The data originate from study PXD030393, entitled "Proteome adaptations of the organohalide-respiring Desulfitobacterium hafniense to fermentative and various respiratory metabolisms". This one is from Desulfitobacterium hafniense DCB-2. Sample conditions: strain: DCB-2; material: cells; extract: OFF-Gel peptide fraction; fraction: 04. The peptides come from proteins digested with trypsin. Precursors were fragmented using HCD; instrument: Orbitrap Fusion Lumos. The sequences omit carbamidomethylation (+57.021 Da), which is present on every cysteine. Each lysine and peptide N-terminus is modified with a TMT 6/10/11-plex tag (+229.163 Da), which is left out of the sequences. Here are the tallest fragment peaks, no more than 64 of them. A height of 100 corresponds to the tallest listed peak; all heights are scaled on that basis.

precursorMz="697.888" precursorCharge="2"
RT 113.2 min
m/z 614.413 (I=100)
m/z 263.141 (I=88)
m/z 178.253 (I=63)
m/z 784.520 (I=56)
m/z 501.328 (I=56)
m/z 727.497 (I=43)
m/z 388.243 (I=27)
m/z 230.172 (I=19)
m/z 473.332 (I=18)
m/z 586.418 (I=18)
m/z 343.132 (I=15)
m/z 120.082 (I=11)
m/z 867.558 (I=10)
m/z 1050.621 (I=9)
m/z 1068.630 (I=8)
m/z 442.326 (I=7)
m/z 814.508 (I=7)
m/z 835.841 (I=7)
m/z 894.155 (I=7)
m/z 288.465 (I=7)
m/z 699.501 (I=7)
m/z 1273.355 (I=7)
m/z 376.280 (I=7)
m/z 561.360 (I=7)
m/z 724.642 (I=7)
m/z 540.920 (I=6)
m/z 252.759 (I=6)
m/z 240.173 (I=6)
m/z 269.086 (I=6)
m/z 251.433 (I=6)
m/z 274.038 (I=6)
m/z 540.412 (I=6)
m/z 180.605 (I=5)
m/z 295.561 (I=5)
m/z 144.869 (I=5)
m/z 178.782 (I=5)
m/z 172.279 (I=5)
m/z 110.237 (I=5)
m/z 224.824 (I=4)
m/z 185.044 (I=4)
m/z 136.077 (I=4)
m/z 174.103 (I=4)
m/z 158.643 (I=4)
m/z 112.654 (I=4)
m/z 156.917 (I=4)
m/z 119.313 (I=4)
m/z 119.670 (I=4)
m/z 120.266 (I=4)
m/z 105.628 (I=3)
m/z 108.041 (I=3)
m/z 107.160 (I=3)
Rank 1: GTLLLGM(ox)SNPF
Confidence: almost certain, 99%
PTMs: oxidation on M7 | Formula: C60[13C]4H104N13[15N]O18S | Matched intensity: 63% | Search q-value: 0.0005 | Precursor neutral mass: 1393.761 Da | Cleavage: one end was not made by the enzyme | Order not shown by the fragments: G1-T2, M7-N9, P10-F11
Peak annotations:
m/z 614.413 (I=100) = b4
m/z 263.141 (I=88) = y2
m/z 178.253 (I=63) = unassigned
m/z 784.520 (I=56) = b6
m/z 501.328 (I=56) = b3
m/z 727.497 (I=43) = b5
m/z 388.243 (I=27) = b2
m/z 230.172 (I=19) = whole tag
m/z 473.332 (I=18) = a3
m/z 586.418 (I=18) = a4
m/z 343.132 (I=15) = unassigned
m/z 120.082 (I=11) = imm(F)
m/z 867.558 (I=10) = b7-64
m/z 1050.621 (I=9) = unassigned
m/z 1068.630 (I=8) = b9-64
m/z 442.326 (I=7) = unassigned
m/z 814.508 (I=7) = unassigned
m/z 835.841 (I=7) = unassigned
m/z 894.155 (I=7) = unassigned
m/z 288.465 (I=7) = unassigned
m/z 699.501 (I=7) = a5
m/z 1273.355 (I=7) = unassigned
m/z 376.280 (I=7) = unassigned
m/z 561.360 (I=7) = unassigned
m/z 724.642 (I=7) = unassigned
m/z 540.920 (I=6) = unassigned
m/z 252.759 (I=6) = unassigned
m/z 240.173 (I=6) = unassigned
m/z 269.086 (I=6) = unassigned
m/z 251.433 (I=6) = unassigned
m/z 274.038 (I=6) = unassigned
m/z 540.412 (I=6) = unassigned
m/z 180.605 (I=5) = unassigned
m/z 295.561 (I=5) = unassigned
m/z 144.869 (I=5) = unassigned
m/z 178.782 (I=5) = unassigned
m/z 172.279 (I=5) = unassigned
m/z 110.237 (I=5) = unassigned
m/z 224.824 (I=4) = unassigned
m/z 185.044 (I=4) = unassigned
m/z 136.077 (I=4) = unassigned
m/z 174.103 (I=4) = unassigned
m/z 158.643 (I=4) = unassigned
m/z 112.654 (I=4) = unassigned
m/z 156.917 (I=4) = unassigned
m/z 119.313 (I=4) = unassigned
m/z 119.670 (I=4) = unassigned
m/z 120.266 (I=4) = unassigned
m/z 105.628 (I=3) = unassigned
m/z 108.041 (I=3) = unassigned
m/z 107.160 (I=3) = unassigned